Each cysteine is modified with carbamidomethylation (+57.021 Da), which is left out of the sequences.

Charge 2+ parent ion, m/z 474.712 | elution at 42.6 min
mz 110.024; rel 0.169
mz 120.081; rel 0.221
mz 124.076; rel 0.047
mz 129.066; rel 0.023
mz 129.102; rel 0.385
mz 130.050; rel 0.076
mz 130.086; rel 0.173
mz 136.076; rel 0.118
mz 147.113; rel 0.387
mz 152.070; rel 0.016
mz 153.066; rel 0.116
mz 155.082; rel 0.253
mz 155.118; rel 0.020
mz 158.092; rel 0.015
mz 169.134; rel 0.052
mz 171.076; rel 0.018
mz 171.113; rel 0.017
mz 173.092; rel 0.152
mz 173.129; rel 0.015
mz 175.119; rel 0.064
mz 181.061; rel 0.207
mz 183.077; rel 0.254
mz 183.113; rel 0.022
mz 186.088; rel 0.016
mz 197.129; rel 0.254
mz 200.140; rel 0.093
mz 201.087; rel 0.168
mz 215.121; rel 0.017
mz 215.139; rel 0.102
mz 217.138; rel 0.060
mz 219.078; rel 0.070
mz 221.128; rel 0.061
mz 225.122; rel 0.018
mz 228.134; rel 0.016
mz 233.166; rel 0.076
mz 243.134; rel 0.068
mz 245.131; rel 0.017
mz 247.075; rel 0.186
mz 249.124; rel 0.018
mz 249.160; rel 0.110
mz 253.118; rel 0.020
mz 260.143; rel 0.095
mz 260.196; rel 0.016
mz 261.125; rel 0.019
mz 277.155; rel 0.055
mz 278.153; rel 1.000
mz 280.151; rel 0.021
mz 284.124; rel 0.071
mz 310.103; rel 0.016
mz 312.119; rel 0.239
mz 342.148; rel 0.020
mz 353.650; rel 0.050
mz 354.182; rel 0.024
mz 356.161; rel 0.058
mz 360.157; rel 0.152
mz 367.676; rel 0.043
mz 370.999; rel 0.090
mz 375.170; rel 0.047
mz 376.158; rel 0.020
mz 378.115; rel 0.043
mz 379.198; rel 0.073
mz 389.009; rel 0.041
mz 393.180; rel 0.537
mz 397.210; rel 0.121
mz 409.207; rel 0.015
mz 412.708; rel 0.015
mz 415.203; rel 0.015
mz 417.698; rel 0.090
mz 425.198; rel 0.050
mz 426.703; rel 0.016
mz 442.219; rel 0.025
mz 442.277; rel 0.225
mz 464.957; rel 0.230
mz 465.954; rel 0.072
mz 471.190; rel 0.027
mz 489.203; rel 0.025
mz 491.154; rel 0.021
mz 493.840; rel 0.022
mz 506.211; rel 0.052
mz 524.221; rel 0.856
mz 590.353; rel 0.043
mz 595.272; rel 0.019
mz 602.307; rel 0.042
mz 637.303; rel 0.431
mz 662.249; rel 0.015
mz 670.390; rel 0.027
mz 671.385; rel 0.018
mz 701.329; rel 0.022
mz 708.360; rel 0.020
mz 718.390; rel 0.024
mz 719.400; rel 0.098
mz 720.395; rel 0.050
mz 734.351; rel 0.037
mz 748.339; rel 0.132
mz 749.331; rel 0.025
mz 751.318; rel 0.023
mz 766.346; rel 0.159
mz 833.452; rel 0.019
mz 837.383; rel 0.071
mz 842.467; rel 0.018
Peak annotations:
mz,ion
147.113,y(1) +K
278.153,y(2) +M
393.180,y(3) +D
524.221,y(4) +M
637.303,y(5) +I
766.346,y(6) +E
837.383,y(7) +A
183.077,b(2) +[-17.0265]-QA
312.119,b(3) +E
425.198,b(4) +I
129.102,y(1)-18
130.086,y(1)-17
260.143,y(2)-18
261.125,y(2)-17
375.170,y(3)-18
376.158,y(3)-17
506.211,y(4)-18
748.339,y(6)-18
155.082,a(2)
284.124,a(3)
397.210,a(4)
173.092,internal-AE-28
201.087,internal-AE
215.139,internal-EI-28
217.138,internal-IM-28
219.078,internal-MD-28
225.122,internal-EI-18
243.134,internal-EI
245.131,internal-IM
247.075,internal-MD
360.157,internal-IMD
378.115,internal-MDM
489.203,internal-EIMD
Top hit: [-17.0265]-QAEIMDMK [confident]
Chemical formula: C39H65N9O14S2; Bonds covered: 7 of 7; Source protein: Charged multivesicular body protein 2a (CHMP2A, O43633); Precursor neutral mass: 947.409 Da; Order not shown by the fragments: none

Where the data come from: The sample was taken from Homo sapiens. Enzymatic digestion was performed using trypsin. Fragmented using HCD.